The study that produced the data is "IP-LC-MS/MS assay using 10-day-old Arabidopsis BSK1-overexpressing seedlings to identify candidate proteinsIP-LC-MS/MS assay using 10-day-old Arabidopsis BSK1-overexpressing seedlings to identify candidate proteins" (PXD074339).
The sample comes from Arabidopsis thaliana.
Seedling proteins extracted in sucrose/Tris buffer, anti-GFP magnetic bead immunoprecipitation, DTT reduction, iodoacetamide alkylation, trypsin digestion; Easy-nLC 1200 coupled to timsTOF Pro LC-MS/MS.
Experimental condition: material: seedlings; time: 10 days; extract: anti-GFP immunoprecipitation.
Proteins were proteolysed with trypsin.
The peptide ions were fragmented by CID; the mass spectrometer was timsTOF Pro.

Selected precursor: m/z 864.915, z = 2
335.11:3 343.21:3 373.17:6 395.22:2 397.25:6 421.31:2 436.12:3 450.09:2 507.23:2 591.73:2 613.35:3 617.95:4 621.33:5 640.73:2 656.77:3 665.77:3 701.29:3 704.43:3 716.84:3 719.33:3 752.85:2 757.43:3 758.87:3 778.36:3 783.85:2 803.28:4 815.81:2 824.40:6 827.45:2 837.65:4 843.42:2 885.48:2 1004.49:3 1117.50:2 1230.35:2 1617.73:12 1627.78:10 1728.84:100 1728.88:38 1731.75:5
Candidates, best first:
1) TPVVSGASQGSGEYFSR (confidence 45%)
Precursor neutral mass: 1727.815 Da
Marked peaks:
1117.50	y10
1627.78	y16
397.25	b4
507.23	y9-NH3 2+